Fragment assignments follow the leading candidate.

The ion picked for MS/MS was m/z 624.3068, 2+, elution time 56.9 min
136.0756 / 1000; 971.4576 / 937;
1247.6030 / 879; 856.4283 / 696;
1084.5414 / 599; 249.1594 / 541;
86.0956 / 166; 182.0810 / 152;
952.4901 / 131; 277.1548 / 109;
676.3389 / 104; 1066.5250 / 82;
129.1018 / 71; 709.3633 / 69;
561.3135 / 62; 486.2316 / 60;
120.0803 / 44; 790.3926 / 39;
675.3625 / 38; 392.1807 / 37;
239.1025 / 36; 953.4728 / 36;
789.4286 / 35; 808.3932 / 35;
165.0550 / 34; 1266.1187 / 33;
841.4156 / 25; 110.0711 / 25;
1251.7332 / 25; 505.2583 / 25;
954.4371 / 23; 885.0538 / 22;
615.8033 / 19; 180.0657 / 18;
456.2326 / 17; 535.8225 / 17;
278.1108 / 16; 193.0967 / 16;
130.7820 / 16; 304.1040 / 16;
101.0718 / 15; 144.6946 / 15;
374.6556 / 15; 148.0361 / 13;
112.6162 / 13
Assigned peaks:
y1 182.0810
y2 239.1025
y6 709.3633
y7 856.4283
y8 971.4576
y8++ 486.2316
y9 1084.5414
b2 277.1548
b3 392.1807
b7 952.4901
b8++ 505.2583
b9 1066.5250
y3-H2O 278.1108
y8-NH3 954.4371
a2 249.1594
precursor 1247.6030
FREK internal 561.3135
immonium L/I 86.0956
immonium F 120.0803
immonium Y 136.0756
Sequence: YLDFREKGGY, probability 99%
Modified residues: none
Formula: C58H82N14O17
Theoretical neutral mass: 1246.5982 Da
Explained intensity: 89%
Backbone bonds with an ion: 7 of 9
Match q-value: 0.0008
Source protein: Glutathione-specific gamma-glutamylcyclotransferase 2 (CHAC2, Q8WUX2)
Residues: 78-87
Organism: Homo sapiens
Precursor neutral mass: 1246.599 Da
Order taken from the database: R5-K7

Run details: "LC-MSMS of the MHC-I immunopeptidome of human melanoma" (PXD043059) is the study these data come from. Taxon: Homo sapiens. Recorded for this sample: extract: MHC class I immunoprecipitated peptides. No protease digestion was performed before the peptides were measured. Which instrument? orbitrap.